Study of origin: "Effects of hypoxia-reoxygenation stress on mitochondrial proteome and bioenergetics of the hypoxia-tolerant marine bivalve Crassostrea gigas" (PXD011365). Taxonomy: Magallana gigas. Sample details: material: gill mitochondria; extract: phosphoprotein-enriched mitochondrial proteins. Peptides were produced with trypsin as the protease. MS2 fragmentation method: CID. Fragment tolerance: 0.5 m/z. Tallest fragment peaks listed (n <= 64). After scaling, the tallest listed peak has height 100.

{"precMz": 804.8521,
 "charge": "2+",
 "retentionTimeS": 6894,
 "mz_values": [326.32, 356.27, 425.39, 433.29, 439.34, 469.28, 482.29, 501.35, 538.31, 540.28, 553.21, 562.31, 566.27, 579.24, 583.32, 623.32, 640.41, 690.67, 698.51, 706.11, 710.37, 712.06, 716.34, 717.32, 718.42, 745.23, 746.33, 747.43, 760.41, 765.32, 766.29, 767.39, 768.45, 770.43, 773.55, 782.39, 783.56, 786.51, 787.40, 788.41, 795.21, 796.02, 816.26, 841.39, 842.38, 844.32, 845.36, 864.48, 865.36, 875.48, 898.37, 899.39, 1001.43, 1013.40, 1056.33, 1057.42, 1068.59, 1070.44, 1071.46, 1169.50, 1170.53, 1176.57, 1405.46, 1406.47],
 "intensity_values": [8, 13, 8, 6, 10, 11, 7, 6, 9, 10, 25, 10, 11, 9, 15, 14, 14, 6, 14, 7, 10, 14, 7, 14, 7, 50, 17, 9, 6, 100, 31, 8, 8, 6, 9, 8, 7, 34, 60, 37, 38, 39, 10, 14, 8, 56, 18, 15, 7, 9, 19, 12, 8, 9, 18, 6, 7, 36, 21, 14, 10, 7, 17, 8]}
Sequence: [Gln->pyro-Glu]-QSFFDHVPDAYDGK (confident)
PTMs: cyclisation to pyroglutamate on the N-terminus; Molecular formula: C74H97N17O24; Precursor mass error: +0.3 ppm; Intensity explained: 42%; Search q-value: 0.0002; Neutral mass: 1607.690 Da
Peak labels: 482.29 = y4; 501.35 = y9^2; 553.21 = y5; 717.32 = a6; 745.23 = b6; 746.33 = b6 M+1; 765.32 = y7; 766.29 = y7 M+1; 796.02 = parent-18^2; 844.32 = b7; 845.36 = b7 M+1; 864.48 = y8; 865.36 = y8 M+1; 1001.43 = y9; 1056.33 = b9; 1057.42 = b9 M+1; 1405.46 = b12; 1406.47 = b12 M+1